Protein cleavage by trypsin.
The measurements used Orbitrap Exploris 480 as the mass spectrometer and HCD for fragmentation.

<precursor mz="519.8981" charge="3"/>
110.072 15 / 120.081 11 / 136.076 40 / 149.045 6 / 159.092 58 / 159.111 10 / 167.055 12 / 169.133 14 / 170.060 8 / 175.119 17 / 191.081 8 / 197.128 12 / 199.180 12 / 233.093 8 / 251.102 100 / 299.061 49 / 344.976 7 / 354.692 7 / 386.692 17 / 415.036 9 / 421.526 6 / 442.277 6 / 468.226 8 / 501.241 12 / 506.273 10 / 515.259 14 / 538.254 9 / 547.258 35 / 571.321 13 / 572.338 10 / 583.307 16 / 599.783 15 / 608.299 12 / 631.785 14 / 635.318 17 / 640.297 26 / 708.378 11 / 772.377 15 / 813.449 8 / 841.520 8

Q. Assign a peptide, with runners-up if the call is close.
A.
  DYWGTYHELM[+15.9949]AR [high, 99%]

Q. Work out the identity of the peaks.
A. 251.102 -> a2 | 159.092 -> imm(W) | 136.076 -> imm(Y) | 547.258 -> y9^2 | 640.297 -> y10^2 | 175.119 -> y1 | 386.692 -> y6^2 | 635.318 -> y5 | 110.072 -> imm(H) | 772.377 -> y6 | 631.785 -> y10-NH3^2 | 515.259 -> y9-CH4SO^2 | 571.321 -> y5-CH4SO | 608.299 -> y10-CH4SO^2 | 708.378 -> y6-CH4SO | 506.273 -> y4 | 538.254 -> y9-H2O^2 | 468.226 -> y7^2 | 354.692 -> y6-CH4SO^2 | 442.277 -> y4-CH4SO

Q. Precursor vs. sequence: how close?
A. The calculated m/z is 519.8979, so the error is +0.4 ppm.

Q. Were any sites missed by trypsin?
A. Missed sites: 0.

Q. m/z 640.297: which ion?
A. The ion y10^2 accounts for m/z 640.297: the last 10 residues (WGTYHELMAR), charge 2+.